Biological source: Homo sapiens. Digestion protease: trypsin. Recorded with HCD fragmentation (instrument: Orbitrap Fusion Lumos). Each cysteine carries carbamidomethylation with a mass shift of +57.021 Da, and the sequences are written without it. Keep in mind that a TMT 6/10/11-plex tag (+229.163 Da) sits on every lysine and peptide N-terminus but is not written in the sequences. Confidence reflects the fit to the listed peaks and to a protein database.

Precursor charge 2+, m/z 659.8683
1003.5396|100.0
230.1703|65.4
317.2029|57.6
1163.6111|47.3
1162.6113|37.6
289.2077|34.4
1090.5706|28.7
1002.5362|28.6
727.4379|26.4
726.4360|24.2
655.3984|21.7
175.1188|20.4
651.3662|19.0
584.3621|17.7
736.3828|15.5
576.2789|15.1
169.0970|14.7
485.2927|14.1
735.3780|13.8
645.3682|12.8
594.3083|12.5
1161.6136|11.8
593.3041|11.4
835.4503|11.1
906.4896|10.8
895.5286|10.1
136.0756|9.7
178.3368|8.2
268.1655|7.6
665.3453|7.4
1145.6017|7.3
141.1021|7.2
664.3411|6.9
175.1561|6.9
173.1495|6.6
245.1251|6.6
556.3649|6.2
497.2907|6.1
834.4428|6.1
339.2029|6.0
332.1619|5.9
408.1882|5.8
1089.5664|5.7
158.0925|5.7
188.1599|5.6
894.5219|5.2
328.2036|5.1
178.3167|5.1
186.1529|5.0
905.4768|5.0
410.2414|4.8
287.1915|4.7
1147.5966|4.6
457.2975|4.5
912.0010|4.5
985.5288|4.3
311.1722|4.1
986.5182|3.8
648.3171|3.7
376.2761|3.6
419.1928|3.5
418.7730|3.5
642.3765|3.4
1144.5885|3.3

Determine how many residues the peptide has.
The peptide is 11 residues long.

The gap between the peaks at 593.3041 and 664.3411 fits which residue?
The residue mass of alanine (A) is 71.0371, which matches the gap of 71.0370.

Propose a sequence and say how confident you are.
SPAVAAPAYSR - secure, 99%

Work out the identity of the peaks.
175.12 (y1) | 593.30 (y5) | 664.34 (y6) | 735.38 (y7) | 834.44 (y8) | 905.48 (y9) | 1002.54 (y10) | 317.20 (b1) | 485.29 (b3) | 584.36 (b4) | 655.40 (b5) | 726.44 (b6) | 894.52 (b8) | 158.09 (y1-NH3) | 245.13 (y2-NH3) | 408.19 (y3-NH3) | 576.28 (y5-NH3) | 289.21 (a1) | 457.30 (a3) | 556.36 (a4) | 268.17 (internal-PAV) | 311.17 (internal-AAPA) | 332.16 (internal-PAY) | 339.20 (internal-PAVA) | 410.24 (internal-PAVAA) | 419.19 (internal-PAYS) | 136.08 (Imm-Y) | 230.17 (cleaved tag)